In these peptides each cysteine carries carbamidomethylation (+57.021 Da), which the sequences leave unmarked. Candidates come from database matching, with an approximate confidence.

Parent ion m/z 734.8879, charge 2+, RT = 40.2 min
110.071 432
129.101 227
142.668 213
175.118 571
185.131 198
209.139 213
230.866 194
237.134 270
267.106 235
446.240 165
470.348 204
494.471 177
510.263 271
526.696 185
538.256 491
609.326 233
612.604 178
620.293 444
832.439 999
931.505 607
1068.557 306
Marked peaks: 832.44 (y8), 931.51 (y9), 175.12 (y1), 538.26 (b5), 620.29 (y6), 110.07 (imm. H), 1068.56 (y10), 510.26 (a5), 237.13 (internal-HV), 267.11 (internal-EH), 209.14 (internal-HV-CO)
Match: TGLEHVVLGSTAER
Est. probability: 90%
Molecular formula: C62H105N19O22 | Calculated mass: 1467.7682 Da | Error: -4.7 ppm | Explained intensity: 71% | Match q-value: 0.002 | Protein match: Putative Universal stress protein (NITMOv2_3828, A0A0K2GHW2) | Protein positions: 117-130

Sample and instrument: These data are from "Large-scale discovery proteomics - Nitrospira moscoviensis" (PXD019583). Derived from Nitrospira moscoviensis. Sample details: run type: fraction series; strain: M-1; genome: NZ_CP011801.1; material: cells; medium: NOB mineral salts medium with nitrite; setting: membrane bioreactor, steady state; extract: soluble protein fraction, high pH reversed-phase fractionated; fraction: high pH fraction 4. Digest: trypsin. Run on Q Exactive.